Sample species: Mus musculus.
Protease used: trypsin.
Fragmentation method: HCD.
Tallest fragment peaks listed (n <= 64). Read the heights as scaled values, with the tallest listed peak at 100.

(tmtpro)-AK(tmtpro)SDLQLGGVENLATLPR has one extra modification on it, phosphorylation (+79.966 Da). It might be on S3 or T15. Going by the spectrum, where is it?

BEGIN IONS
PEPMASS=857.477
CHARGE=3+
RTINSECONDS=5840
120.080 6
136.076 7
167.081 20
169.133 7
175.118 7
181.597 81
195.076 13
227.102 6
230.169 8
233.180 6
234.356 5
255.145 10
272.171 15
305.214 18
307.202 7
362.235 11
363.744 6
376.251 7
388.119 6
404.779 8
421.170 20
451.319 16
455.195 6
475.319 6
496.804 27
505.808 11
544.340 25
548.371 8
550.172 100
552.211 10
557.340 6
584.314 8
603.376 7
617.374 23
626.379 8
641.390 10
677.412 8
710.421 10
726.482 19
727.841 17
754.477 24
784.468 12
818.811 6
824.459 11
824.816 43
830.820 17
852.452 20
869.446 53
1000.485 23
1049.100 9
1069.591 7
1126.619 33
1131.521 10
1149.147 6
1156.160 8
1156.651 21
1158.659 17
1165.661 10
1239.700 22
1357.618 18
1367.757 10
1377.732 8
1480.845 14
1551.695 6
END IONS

What is seen for y11 at 1126.619, y12 at 1239.700 and y14 at 1480.845 fits S3 and does not fit T15. It sits on S3: (tmtpro)-AK(tmtpro)S(ph)DLQLGGVENLATLPR.

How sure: very strong, 99%
Peak annotations: precursor-H3PO4^3+ 824.816, y11 1126.619, b4-H3PO4^2+ 496.804, b6-H3PO4^2+ 617.374, y12 1239.700, cleaved tag 305.214, y2 272.171, y14 1480.845, y7 784.468, y13 1367.757, y2-NH3 255.145, y17-H3PO4^2+ 1049.100, b2^2+ 404.779, y1 175.118, y10 1069.591, b1 376.251, y5 557.340